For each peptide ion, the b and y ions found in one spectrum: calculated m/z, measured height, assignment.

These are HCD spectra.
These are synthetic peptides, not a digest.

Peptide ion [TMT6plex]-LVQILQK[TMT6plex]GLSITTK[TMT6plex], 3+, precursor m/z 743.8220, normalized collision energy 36
343.25,100 <b1>;376.28,47 <y1>;442.32,71 <b2>;477.32,35 <y2>;570.38,71 <b3>;578.37,71 <y3>
641.44,65 <b7^2>;653.43,41 <y8^2>;669.95,53 <b8^2>;683.47,53 <b4>;691.46,35 <y4>;717.46,41 <y9^2>
726.49,65 <b9^2>;770.01,59 <b10^2>;774.00,59 <y10^2>;778.49,71 <y5>;796.55,35 <b5>;826.55,24 <b11^2>
830.54,41 <y11^2>;877.07,24 <b12^2>;891.57,18 <y6>;894.57,65 <y12^2>;924.61,24 <b6>;927.60,6 <b13^2>
944.11,82 <y13^2>;948.59,65 <y7>;1305.85,6 <y8>

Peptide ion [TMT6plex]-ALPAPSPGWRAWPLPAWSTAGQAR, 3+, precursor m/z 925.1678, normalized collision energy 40
175.12,22 <y1>;246.16,3 <y2>;301.21,100 <b1>;374.21,2 <y3>;414.29,60 <b2>;431.24,5 <y4>
502.27,6 <y5>;511.34,4 <b3>;522.76,1 <y10^2>;582.38,22 <b4>;603.32,5 <y6>;631.86,6 <b10^2>
667.38,3 <b11^2>;690.35,9 <y7>;760.42,6 <b12^2>;766.47,14 <b6>;808.95,3 <b13^2>;865.49,9 <b14^2>
876.43,8 <y8>;920.54,5 <b8>;927.48,1 <y16^2>;947.47,6 <y9>;949.54,5 <b16^2>;1004.52,6 <y18^2>
1042.58,1 <b17^2>;1044.52,30 <y10>;1048.03,2 <y19^2>;1086.09,1 <b18^2>;1096.56,10 <y20^2>;1132.08,4 <y21^2>
1157.61,5 <y11>;1180.61,35 <y22^2>;1237.15,7 <y23^2>;1254.66,38 <y12>;1300.19,3 <b23^2>;1440.74,9 <y13>
1511.78,8 <y14>

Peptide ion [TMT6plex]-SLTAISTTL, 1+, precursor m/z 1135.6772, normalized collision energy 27
317.20,6 <b1>;430.29,16 <b2>;531.33,23 <b3>;602.37,56 <b4>;706.40,1 <y7>;715.46,100 <b5>
802.49,41 <b6>;903.53,30 <b7>;1004.58,31 <b8>

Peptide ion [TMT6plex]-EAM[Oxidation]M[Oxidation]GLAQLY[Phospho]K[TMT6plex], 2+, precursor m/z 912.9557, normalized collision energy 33
359.21,100 <b1>;376.28,86 <y1>;430.25,71 <b2>;577.29,37 <b3>;619.31,78 <y2>;724.32,7 <b4>
732.39,67 <y3>;733.85,5 <y10^2>;781.34,9 <b5>;860.45,28 <y4>;894.43,24 <b6>;931.49,77 <y5>
1044.57,18 <y6>;1093.52,16 <b8>;1101.59,51 <y7>;1206.61,10 <b9>;1248.63,11 <y8>;1466.70,7 <y10>